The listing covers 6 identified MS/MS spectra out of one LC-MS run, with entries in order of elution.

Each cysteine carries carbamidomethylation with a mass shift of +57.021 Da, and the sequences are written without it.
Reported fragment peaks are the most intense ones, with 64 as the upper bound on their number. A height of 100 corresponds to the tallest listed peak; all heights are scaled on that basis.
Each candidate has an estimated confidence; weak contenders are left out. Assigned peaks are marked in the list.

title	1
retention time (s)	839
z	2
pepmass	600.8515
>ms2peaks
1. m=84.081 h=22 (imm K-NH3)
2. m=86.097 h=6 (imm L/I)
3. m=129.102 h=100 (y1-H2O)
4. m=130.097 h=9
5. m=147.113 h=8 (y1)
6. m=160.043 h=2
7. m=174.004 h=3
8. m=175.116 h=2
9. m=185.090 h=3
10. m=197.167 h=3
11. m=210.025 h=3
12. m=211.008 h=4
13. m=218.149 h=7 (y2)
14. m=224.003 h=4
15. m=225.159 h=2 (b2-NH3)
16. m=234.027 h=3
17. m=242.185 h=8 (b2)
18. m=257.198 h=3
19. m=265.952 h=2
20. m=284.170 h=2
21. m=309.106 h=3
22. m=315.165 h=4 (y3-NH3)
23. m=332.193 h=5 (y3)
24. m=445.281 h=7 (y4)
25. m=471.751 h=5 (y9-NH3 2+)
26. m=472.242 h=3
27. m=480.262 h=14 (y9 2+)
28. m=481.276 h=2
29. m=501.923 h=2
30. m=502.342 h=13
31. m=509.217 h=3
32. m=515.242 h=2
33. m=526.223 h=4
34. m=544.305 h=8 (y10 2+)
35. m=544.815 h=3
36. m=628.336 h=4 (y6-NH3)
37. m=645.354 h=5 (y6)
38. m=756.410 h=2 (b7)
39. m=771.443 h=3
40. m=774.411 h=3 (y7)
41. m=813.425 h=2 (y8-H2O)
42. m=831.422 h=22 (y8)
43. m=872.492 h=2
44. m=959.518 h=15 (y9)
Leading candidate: LKKGEAELNAK (confident, 99%)
Taxon: Streptococcus pneumoniae

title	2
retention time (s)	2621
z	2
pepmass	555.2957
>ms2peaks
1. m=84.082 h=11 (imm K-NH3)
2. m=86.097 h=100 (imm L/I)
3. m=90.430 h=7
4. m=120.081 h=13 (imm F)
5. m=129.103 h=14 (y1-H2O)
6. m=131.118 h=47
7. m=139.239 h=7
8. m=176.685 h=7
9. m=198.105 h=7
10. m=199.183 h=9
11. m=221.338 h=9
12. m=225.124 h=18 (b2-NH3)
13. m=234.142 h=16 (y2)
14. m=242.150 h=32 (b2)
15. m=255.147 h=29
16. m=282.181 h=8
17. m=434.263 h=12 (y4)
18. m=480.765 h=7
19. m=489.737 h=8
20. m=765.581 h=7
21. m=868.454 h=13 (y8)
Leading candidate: LQASFETVSK (probable, 90%)
Taxon: Streptococcus pneumoniae

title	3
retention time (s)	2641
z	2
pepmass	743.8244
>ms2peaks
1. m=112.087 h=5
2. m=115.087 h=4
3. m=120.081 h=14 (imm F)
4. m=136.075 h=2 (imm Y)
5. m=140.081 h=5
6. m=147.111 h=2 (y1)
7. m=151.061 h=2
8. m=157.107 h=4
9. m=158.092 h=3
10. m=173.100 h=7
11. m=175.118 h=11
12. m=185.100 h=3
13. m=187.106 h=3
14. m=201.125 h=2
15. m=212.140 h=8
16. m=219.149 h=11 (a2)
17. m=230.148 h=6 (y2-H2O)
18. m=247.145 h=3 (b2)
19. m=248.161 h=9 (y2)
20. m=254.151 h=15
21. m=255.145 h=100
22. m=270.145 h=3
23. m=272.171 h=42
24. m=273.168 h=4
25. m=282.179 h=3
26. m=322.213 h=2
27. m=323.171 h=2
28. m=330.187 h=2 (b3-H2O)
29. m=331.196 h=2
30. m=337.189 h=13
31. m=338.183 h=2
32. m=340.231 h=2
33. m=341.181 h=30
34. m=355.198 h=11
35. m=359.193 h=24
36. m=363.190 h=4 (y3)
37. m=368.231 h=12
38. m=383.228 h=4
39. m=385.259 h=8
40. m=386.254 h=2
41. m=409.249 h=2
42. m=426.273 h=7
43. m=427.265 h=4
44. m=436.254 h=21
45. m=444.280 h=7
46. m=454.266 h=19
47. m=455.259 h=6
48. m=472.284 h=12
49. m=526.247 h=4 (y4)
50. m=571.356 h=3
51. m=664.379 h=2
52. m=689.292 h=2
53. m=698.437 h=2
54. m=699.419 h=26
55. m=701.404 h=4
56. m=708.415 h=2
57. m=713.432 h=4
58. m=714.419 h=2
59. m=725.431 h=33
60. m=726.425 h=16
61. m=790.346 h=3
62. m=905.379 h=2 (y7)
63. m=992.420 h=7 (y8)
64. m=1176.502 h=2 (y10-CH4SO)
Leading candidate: VFTM[+15.9949]SDTYYDTK (probable, 90%)
Taxon: Streptococcus pneumoniae

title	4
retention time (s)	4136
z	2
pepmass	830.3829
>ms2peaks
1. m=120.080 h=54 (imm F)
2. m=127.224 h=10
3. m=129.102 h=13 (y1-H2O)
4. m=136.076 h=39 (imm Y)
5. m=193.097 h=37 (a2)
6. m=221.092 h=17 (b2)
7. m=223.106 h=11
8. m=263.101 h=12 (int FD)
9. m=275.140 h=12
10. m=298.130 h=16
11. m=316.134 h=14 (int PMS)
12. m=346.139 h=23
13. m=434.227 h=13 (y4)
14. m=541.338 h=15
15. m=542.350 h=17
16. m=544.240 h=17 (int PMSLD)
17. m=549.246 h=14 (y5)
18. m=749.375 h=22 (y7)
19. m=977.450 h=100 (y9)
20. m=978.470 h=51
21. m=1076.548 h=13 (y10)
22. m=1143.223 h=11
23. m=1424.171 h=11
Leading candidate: GYFDTVPMSLDESAK (probable, 90%)
Taxon: Streptococcus pneumoniae

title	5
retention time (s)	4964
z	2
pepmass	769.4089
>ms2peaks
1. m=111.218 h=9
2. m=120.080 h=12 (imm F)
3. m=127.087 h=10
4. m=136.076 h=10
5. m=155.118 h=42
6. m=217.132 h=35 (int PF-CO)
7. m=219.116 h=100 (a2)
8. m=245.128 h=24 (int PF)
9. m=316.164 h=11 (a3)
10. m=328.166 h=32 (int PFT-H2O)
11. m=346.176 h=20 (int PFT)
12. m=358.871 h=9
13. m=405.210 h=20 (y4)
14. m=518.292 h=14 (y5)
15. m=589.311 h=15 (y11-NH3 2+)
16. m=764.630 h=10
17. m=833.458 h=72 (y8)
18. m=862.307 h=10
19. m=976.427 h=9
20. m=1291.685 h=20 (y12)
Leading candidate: M[+15.9949]VPFTIPFALSGNK (probable, 90%)
Taxon: Streptococcus pneumoniae

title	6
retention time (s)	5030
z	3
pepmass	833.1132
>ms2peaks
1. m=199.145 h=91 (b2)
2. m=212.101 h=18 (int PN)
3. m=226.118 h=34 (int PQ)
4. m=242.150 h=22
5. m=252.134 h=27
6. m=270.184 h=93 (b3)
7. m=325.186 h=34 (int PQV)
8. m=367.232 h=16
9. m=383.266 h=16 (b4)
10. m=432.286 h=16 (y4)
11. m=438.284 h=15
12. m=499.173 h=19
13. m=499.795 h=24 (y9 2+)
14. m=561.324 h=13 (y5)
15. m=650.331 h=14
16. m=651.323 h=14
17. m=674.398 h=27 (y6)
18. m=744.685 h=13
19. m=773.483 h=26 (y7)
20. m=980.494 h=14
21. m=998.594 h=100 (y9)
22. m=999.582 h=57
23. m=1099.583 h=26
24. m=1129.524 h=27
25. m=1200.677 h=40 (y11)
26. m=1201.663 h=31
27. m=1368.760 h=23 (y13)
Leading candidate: VVALTFDDGPNPATTPQVLETLAK (probable, 90%)
Taxon: Streptococcus pneumoniae

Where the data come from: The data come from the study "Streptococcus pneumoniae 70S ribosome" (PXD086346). The sample was obtained from Streptococcus pneumoniae TIGR4. The study checks for ribosomal protein bL27 and its N-terminal processing in purified 70S ribosomes of Streptococcus pneumoniae. Ribosomes from wild-type TIGR4 are compared with those from a TIGR4 mutant lacking the Prp protease, one run each. The sample: strain: TIGR4; material: purified 70S ribosome; genotype: wild type; extract: in-gel trypsin digest, three gel slices. Digested with trypsin. Measurements were performed with Q Exactive HF as the instrument.